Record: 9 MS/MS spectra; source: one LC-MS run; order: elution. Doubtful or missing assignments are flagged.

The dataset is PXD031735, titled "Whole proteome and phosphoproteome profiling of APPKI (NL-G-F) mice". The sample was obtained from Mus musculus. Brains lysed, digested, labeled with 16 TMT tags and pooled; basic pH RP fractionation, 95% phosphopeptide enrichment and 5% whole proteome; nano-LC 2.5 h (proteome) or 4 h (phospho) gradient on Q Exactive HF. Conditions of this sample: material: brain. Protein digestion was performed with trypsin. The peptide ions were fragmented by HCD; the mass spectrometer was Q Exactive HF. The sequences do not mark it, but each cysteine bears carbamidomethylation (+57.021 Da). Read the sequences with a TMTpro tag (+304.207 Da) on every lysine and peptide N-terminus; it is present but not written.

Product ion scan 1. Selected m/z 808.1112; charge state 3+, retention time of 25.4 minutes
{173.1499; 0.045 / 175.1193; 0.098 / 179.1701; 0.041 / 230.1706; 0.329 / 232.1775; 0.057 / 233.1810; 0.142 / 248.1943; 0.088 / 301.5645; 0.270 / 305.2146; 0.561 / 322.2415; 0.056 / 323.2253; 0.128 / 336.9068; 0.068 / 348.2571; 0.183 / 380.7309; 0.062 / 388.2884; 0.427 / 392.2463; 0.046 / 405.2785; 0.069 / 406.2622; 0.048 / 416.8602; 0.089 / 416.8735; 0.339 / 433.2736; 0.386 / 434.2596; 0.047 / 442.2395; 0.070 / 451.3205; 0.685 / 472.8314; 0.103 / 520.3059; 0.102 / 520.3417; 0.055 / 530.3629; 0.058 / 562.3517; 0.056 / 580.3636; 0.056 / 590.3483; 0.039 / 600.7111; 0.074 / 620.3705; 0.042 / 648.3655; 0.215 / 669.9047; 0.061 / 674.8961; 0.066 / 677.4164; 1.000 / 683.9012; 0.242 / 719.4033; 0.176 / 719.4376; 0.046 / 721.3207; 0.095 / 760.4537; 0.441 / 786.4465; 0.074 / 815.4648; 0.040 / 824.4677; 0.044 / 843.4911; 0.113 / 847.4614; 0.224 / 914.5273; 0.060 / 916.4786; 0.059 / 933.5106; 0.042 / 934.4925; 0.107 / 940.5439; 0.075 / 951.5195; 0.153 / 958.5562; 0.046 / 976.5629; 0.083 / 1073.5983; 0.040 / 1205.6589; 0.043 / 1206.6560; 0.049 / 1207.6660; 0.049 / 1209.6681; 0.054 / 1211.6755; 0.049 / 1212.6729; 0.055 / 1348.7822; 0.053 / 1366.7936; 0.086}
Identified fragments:
mz,ion
451.3205,y1 +K
580.3636,y2 +E
677.4164,y3 +P
433.2736,b1 +Q
520.3059,b2 +S
648.3655,b3 +Q
719.4033,b4 +A
847.4614,b5 +Q
934.4925,b6 +S
1366.7936,b7 +K
683.9012,b7 2+
562.3517,y2-H2O
760.4537,y4-H3PO4
380.7309,y4-H3PO4 2+
958.5562,y6-H3PO4
916.4786,b6-H2O
1348.7822,b7-H2O
674.8961,b7-H2O 2+
824.4677,b10-H3PO4 2+
405.2785,a1
620.3705,a3
520.3417,internal SK
530.3629,internal KP
719.4376,internal AQSK
305.2146,tag ion
Assignment: QSQAQSKPTT[Phospho]PEK - 98%
Mass error: +1.3 ppm
Organism: Mus musculus
Observed mass: 2421.312 Da

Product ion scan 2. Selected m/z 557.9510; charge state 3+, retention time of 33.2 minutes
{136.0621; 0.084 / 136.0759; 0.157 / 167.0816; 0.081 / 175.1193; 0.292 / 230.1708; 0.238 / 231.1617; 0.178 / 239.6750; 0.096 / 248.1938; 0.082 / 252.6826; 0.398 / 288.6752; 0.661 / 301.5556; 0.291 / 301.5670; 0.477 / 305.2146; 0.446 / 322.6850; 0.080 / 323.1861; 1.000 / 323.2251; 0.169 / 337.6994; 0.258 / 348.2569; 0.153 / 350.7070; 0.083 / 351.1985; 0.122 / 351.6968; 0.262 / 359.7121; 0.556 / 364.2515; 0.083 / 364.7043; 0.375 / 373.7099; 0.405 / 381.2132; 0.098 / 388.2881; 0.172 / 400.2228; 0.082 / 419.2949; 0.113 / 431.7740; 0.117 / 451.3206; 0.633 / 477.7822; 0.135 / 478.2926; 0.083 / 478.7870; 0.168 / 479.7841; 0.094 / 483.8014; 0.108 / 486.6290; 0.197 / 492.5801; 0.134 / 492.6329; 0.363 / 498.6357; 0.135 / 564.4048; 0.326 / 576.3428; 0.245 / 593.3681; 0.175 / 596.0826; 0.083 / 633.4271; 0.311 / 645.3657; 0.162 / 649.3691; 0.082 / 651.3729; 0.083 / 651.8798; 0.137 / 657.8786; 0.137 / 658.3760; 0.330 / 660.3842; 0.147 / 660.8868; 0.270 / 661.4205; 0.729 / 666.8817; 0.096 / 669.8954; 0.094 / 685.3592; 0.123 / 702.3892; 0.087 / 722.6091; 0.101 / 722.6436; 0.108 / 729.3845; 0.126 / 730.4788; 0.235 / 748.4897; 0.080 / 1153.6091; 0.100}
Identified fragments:
mz,ion
451.3206,y1 +K
564.4048,y2 +L
231.1617,b1 2+ +R
576.3428,b2 +D
288.6752,b2 2+
633.4271,y3-H3PO4
730.4788,y4-H3PO4
645.3657,b3-H3PO4
323.1861,b3-H3PO4 2+
373.7099,b4-H3PO4 2+
305.2146,tag ion
Assignment: RDS[Phospho]TPS[Phospho]LK - 80%; alternatively RDS[Phospho]T[Phospho]PSLK - 10%
Too few site-determining ions to place the modification firmly.
Organism: Mus musculus
Observed mass: 1670.831 Da

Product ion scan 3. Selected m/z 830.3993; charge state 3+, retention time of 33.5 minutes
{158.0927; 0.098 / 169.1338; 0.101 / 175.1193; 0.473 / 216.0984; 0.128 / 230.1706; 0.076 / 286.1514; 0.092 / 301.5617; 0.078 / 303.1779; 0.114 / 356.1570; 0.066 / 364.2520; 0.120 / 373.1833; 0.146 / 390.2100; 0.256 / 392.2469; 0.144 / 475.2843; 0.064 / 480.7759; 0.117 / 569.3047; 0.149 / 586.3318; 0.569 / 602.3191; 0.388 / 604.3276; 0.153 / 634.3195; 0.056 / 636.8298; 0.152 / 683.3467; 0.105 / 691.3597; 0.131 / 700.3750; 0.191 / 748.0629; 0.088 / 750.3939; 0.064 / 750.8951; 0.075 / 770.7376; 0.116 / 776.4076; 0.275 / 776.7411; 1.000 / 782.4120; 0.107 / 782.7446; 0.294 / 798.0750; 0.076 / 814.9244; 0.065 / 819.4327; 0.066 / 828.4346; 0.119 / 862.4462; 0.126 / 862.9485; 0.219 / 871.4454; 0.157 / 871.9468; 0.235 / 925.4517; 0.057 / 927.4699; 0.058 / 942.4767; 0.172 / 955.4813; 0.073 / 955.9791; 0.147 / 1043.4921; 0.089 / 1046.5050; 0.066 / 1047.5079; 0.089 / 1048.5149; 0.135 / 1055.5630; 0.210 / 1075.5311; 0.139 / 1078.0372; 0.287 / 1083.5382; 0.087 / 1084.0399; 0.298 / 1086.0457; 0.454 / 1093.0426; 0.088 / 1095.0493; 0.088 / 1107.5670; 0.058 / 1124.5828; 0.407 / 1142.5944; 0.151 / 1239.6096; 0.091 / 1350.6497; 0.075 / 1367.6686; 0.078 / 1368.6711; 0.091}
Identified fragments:
mz,ion
175.1193,y1 +R
303.1779,y2 +Q
390.2100,y3 +S
586.3318,y5 +PV
700.3750,y6 +N
828.4346,y7 +Q
942.4767,y8 +N
1055.5630,y9 +L
392.2469,b1 +S
634.3195,b8 2+
158.0927,y1-NH3
286.1514,y2-NH3
373.1833,y3-NH3
569.3047,y5-NH3
683.3467,y6-NH3
925.4517,y8-NH3
1124.5828,y10-H3PO4
1239.6096,y11-H3PO4
1367.6686,y12-H3PO4
862.4462,y15-H3PO4 2+
475.2843,b2-CH4SO
604.3276,b3-CH4SO
691.3597,b4-CH4SO
364.2520,a1
862.9485,y15-H3PO4 2+ 13C
1368.6711,y12-H3PO4 13C
Assignment: SM[Oxidation]ESLRQDS[Phospho]LNQNPVSQR - 80%; alternatively SM[Oxidation]ES[Phospho]LRQDSLNQNPVSQR - 15%
Too few site-determining ions to place the modification firmly.
Organism: Mus musculus
Observed mass: 2488.176 Da

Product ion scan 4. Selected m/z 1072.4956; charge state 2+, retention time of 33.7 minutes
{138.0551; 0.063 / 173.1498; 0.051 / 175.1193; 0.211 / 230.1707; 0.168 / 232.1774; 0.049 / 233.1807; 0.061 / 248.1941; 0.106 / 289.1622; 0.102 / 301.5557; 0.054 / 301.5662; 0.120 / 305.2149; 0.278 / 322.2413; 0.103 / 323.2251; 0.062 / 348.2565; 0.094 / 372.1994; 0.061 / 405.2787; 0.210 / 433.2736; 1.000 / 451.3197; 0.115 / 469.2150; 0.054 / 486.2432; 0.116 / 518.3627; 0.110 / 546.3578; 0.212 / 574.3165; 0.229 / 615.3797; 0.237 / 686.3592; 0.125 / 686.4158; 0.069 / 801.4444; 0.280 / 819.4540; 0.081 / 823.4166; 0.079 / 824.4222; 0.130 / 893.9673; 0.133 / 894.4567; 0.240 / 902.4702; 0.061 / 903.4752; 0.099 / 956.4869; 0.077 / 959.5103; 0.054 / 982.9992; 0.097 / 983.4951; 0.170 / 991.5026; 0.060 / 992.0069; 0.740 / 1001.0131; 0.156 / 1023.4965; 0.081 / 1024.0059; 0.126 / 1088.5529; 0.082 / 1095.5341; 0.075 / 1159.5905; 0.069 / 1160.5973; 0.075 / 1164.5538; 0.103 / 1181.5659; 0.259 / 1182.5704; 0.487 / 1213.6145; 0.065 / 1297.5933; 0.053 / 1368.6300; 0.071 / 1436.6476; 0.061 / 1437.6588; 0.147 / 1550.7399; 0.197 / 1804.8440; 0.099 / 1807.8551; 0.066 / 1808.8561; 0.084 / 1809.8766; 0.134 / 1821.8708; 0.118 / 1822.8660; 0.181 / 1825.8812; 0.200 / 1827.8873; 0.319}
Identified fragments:
mz,ion
175.1193,y1 +R
289.1622,y2 +N
433.2736,b1 +Q
546.3578,b2 +L
372.1994,y3-CH4SO
486.2432,y4-CH4SO
686.3592,y6-CH4SO
823.4166,y7-CH4SO
894.4567,y8-CH4SO
1181.5659,y11-CH4SO
615.3797,b3-H3PO4
686.4158,b4-H3PO4
801.4444,b5-H3PO4
959.5103,b7-H3PO4
1088.5529,b8-H3PO4
1159.5905,b9-H3PO4
405.2787,a1
518.3627,a2
1023.4965,precursor-H3PO4 2+
305.2149,tag ion
1024.0059,precursor-H3PO4 2+ 13C
1160.5973,b9-H3PO4 13C
Assignment: QLS[Phospho]ADSAEAHSLNM[Oxidation]NR - 60%; alternatively QLSADS[Phospho]AEAHSLNM[Oxidation]NR - 35%
Too few site-determining ions to place the modification firmly.
Organism: Mus musculus
Observed mass: 2142.977 Da

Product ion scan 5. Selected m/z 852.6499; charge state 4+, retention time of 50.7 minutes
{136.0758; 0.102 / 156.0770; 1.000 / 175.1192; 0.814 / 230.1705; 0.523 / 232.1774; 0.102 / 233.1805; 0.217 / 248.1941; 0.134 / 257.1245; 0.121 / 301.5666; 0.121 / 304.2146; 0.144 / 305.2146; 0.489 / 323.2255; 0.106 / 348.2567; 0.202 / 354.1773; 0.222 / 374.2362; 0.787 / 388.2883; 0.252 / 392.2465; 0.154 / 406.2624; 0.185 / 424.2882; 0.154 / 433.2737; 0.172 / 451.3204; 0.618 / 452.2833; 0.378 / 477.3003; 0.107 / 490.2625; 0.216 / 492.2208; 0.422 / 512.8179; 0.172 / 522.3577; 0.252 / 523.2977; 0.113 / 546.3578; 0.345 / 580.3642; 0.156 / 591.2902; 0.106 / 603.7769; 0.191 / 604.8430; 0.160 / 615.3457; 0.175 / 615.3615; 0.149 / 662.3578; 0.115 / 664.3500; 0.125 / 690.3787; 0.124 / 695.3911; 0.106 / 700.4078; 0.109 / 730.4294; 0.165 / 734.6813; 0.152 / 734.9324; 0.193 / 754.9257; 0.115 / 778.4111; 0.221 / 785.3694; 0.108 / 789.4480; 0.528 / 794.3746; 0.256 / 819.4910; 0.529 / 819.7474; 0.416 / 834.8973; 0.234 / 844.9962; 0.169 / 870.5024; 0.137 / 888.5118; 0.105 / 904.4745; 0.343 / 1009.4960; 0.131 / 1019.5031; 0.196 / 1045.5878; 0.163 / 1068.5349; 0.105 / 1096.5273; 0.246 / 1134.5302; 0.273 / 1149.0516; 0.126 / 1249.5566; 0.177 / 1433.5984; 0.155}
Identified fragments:
mz,ion
451.3204,y1 +K
580.3642,y2 +E
695.3911,y3 +D
433.2737,b2 +AG
546.3578,b3 +I
1045.5878,b7
523.2977,b7 2+
603.7769,y8-H3PO4 2+
348.2567,a1
136.0758,imm Y
305.2146,tag ion
Assignment: AGIPQHHPPM[Oxidation]AQNLQYPDDS[Phospho]DDEK - 45%; alternatively AGIPQHHPPM[Oxidation]AQNLQY[Phospho]PDDSDDEK - 45%
Too few site-determining ions to place the modification firmly.
Organism: Mus musculus
Observed mass: 3406.570 Da

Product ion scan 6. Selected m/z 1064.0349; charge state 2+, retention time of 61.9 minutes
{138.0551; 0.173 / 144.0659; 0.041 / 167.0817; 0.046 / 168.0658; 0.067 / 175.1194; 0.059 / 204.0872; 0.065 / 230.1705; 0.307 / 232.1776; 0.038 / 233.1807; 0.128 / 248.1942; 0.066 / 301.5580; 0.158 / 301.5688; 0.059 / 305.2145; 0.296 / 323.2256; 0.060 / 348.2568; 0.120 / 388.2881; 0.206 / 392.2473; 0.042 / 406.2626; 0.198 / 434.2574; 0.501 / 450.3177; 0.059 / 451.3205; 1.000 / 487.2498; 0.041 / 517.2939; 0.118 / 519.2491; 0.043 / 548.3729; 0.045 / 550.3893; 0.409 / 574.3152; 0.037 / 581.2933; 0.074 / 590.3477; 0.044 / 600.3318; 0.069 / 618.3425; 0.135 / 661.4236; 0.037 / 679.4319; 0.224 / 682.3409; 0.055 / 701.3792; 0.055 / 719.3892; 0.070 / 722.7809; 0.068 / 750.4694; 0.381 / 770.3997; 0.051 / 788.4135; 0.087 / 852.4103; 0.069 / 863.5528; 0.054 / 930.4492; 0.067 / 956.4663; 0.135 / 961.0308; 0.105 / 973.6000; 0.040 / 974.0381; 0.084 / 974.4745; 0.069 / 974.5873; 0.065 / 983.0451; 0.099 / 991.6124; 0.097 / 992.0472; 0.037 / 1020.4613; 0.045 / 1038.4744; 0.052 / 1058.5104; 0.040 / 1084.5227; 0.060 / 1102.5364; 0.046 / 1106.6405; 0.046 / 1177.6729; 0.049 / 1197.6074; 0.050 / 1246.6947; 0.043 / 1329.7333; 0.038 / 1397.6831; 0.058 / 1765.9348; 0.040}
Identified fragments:
mz,ion
451.3205,y1 +K
550.3893,y2 +V
679.4319,y3 +E
750.4694,y4 +A
863.5528,y5 +I
991.6124,y6 +Q
1106.6405,y7 +D
1177.6729,y8 +A
434.2574,b1 +E
581.2933,b2 +M[Oxidation]
682.3409,b3 +T
661.4236,y3-H2O
973.6000,y6-H2O
974.5873,y6-NH3
1246.6947,y9-H3PO4
517.2939,b2-CH4SO
618.3425,b3-CH4SO
719.3892,b4-CH4SO
852.4103,b5-H3PO4
1038.4744,b7-H3PO4
406.2626,a1
305.2145,tag ion
Assignment: EM[Oxidation]TTS[Phospho]ADQIAEVK - 75%; alternatively EM[Oxidation]TT[Phospho]SADQIAEVK - 20%
Too few site-determining ions to place the modification firmly.
Organism: Mus musculus
Observed mass: 2126.055 Da

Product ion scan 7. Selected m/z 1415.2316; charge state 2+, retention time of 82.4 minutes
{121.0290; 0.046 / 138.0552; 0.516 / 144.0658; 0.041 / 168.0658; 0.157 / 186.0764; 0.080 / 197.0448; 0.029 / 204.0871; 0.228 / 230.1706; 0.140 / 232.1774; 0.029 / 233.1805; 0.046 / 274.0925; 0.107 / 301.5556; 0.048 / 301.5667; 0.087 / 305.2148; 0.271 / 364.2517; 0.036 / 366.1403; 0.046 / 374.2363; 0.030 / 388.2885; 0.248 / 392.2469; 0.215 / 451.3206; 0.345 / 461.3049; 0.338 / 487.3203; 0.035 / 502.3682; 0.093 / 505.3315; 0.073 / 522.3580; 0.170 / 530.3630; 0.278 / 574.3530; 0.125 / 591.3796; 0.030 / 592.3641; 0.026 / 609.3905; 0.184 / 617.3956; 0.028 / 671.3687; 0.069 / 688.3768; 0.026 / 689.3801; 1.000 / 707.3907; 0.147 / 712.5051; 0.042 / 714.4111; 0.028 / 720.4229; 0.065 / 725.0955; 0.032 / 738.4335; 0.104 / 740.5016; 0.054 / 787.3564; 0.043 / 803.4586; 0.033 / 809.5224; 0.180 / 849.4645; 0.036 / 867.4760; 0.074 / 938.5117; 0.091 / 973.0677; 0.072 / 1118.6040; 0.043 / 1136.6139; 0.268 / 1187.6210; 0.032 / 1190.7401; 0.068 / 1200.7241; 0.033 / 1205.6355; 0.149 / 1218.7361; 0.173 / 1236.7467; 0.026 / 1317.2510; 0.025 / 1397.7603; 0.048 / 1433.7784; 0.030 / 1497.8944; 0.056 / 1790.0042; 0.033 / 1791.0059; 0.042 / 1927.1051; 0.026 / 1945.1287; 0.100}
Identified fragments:
mz,ion
451.3206,y1 +K
522.3580,y2 +A
609.3905,y3 +S
738.4335,y4 +E
867.4760,y5 +E
938.5117,y6 +A
1136.6139,y8 +PT
392.2469,b1 +S
505.3315,b2 +L
787.3564,b4 +S[Phospho]D
591.3796,y3-H2O
592.3641,y3-NH3
720.4229,y4-H2O
849.4645,y5-H2O
1118.6040,y8-H2O
1205.6355,y9-H3PO4
1945.1287,y13-H3PO4
973.0677,y13-H3PO4 2+
487.3203,b2-H2O
574.3530,b3-H3PO4
689.3801,b4-H3PO4
1218.7361,b6-H3PO4
364.2517,a1
502.3682,internal PK-CO
530.3630,internal PK
740.5016,internal PKPL
305.2148,tag ion
Assignment: SLS[Phospho]DPKPLS[Phospho]PTAEESAK - 98%
Mass error: +1.9 ppm
Organism: Mus musculus
Observed mass: 2828.449 Da

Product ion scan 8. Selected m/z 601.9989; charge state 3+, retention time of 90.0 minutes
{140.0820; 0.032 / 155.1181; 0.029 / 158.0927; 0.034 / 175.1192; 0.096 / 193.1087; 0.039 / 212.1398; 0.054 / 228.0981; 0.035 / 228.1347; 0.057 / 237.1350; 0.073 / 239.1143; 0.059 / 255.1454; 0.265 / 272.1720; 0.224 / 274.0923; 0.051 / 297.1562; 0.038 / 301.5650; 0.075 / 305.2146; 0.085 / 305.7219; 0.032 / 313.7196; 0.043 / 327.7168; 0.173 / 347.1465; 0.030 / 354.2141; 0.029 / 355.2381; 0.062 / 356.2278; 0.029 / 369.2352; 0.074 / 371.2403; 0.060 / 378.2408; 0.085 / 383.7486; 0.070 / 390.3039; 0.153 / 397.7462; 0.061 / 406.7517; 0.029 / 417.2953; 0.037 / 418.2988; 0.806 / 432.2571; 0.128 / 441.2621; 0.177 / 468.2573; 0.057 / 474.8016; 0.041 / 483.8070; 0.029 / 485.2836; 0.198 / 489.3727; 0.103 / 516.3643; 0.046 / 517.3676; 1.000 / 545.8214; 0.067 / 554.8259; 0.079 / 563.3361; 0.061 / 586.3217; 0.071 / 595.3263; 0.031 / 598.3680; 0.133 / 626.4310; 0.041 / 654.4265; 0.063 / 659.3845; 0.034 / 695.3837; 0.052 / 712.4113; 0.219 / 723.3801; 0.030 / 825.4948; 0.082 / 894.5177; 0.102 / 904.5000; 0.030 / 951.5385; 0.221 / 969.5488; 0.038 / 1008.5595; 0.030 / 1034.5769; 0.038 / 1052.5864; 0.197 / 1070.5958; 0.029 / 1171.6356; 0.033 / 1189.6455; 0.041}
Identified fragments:
mz,ion
175.1192,y1 +R
272.1720,y2 +P
371.2403,y3 +V
485.2836,y4 +N
598.3680,y5 +I
712.4113,y6 +N
825.4948,y7 +L
418.2988,b1 +L
517.3676,b2 +V
654.4265,b3 +H
327.7168,b3 2+
378.2408,b4 2+ +T
406.7517,b5 2+ +G
158.0927,y1-NH3
255.1454,y2-NH3
354.2141,y3-NH3
468.2573,y4-NH3
695.3837,y6-NH3
894.5177,y8-H3PO4
951.5385,y9-H3PO4
1052.5864,y10-H3PO4
1189.6455,y11-H3PO4
595.3263,y11-H3PO4 2+
369.2352,b4-H2O 2+
397.7462,b5-H2O 2+
441.2621,b6-H3PO4 2+
554.8259,b8-H3PO4 2+
390.3039,a1
489.3727,a2
626.4310,a3
228.1347,internal LN
237.1350,internal VH
239.1143,internal HT
305.2146,tag ion
Assignment: LVHTGS[Phospho]LNINVPR - 90%; alternatively LVHT[Phospho]GSLNINVPR - 10%
Too few site-determining ions to place the modification firmly.
Mass error: +1.1 ppm
Organism: Mus musculus
Observed mass: 1802.975 Da

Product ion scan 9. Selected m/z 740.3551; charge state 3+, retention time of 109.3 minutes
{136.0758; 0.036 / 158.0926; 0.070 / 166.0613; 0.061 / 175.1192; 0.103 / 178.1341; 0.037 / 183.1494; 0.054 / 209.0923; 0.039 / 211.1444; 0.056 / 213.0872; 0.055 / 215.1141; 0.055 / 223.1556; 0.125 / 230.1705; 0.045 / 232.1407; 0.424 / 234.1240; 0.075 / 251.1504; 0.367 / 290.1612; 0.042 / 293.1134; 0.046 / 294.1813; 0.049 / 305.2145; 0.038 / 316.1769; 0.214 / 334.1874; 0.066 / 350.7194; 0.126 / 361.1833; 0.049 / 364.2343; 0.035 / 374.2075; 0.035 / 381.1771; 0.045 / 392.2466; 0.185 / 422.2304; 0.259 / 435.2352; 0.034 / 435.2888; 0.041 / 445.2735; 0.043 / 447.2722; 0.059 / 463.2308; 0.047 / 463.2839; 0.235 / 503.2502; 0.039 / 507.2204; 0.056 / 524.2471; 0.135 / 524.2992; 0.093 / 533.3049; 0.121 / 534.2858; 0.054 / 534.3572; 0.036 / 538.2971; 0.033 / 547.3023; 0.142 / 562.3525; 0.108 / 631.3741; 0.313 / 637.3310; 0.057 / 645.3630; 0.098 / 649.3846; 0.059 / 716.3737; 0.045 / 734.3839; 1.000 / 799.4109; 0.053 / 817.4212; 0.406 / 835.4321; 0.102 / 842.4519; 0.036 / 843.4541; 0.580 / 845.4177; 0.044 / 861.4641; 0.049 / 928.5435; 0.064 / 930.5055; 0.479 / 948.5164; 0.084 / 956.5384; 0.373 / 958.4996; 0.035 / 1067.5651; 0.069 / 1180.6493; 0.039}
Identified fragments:
mz,ion
175.1192,y1 +R
232.1407,y2 +G
361.1833,y3 +E
524.2471,y4 +Y
637.3310,y5 +I
734.3839,y6 +P
392.2466,b1 +S
463.2839,b2 +A
562.3525,b3 +V
158.0926,y1-NH3
215.1141,y2-NH3
507.2204,y4-NH3
716.3737,y6-H2O
817.4212,y7-H3PO4
930.5055,y8-H3PO4
1067.5651,y9-H3PO4
534.2858,y9-H3PO4 2+
1180.6493,y10-H3PO4
445.2735,b2-H2O
631.3741,b4-H3PO4
843.4541,b6-H3PO4
956.5384,b7-H3PO4
547.3023,b8-H3PO4 2+
435.2888,a2
534.3572,a3
183.1494,internal PI-CO
211.1444,internal PI
213.0872,internal PD
223.1556,internal LH-CO
251.1504,internal LH
293.1134,internal YE
364.2343,internal LHI
374.2075,internal PIY
463.2308,internal PDLH
503.2502,internal PIYE
136.0758,imm Y
305.2145,tag ion
Assignment: SAVS[Phospho]PDLHIT[Phospho]PIYEGR - 99%
Mass error: +1.7 ppm
Organism: Mus musculus
Observed mass: 2218.043 Da